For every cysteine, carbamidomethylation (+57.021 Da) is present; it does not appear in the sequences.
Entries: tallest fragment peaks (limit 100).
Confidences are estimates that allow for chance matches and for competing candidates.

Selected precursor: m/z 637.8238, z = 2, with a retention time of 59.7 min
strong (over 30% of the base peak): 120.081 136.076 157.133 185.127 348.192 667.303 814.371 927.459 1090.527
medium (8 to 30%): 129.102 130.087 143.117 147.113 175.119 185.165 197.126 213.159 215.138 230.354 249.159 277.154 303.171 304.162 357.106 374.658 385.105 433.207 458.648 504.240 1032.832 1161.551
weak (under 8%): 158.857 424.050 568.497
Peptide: IAYLFYAEER
Estimated confidence: 99%
Monoisotopic mass: 1273.6343 Da
Error: -1.0 ppm
Matched intensity: 75%
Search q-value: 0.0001
Precursor neutral mass: 1273.633 Da
Order not fixed by the main ion series: none
Peak labels: immonium F 120.081; immonium Y 136.076; a2 157.133; y1 175.119; b2 185.127; int(YL-CO) 249.159; int(YL) 277.154; y2 304.162; b3 348.192; y3 433.207; y4 504.240; y5 667.303; y6 814.371; y7 927.459; y8 1090.527; y9 1161.551

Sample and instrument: The material is from Aspergillus brasiliensis CBS 101740. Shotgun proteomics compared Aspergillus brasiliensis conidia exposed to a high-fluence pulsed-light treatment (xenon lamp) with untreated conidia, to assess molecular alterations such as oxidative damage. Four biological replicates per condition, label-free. Proteins briefly migrated in SDS-PAGE, excised as a single band, cysteines alkylated, trypsin digested; label-free LC-MS/MS on a Q Exactive HF. Protease used: trypsin. The instrument was Q Exactive HF.